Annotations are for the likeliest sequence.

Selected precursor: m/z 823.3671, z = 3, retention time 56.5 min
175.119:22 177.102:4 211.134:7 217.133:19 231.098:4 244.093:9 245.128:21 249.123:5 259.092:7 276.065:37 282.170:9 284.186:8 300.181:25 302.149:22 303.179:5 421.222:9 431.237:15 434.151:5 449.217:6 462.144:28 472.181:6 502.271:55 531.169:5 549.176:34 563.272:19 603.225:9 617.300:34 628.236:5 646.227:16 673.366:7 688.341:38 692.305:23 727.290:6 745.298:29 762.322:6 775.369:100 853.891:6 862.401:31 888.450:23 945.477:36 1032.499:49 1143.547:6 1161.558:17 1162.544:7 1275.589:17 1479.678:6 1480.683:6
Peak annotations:
175.119	y1 +R
303.179	y2 +Q
431.237	y3 +Q
502.271	y4 +A
617.300	y5 +D
688.341	y6 +A
775.369	y7 +S
888.450	y8 +L
945.477	y9 +G
1032.499	y10 +S
1161.558	y11 +E
1275.589	y12 +N
1479.678	y14 +GF
862.401	y16^2 +PF
276.065	b2 +C(+57.02)D
462.144	b3 +W
549.176	b4 +S
646.227	b5 +P
745.298	b6 +V
1143.547	y11-H2O
853.891	y16-NH3^2
531.169	b4-H2O
727.290	b6-H2O
434.151	a3
217.133	internal PF-CO
244.093	internal NE
245.128	internal PF
302.149	internal PFG
449.217	internal PFGF
692.305	internal PFGFNE
1480.683	y14 13C
Rank 1: C(+57.02)DWSPVPFGFNESGLSADAQQR (prob. 99%)
Mods: carbamidomethylation on C1 | Chemical formula: C107H154N30O36S | Calculated mass: 2467.0863 Da | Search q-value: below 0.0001 | Observed mass: 2467.079 Da | Residues whose order the peaks leave open: C1-D2, P7-F8, G9-F10

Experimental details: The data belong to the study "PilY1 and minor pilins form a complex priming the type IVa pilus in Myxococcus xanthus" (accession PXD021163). The sample under study is from Myxococcus xanthus DK 1622. Sample conditions: strain: DK1622 derivative. The protein sample was treated with trypsin for digestion. Instrument = Q Exactive.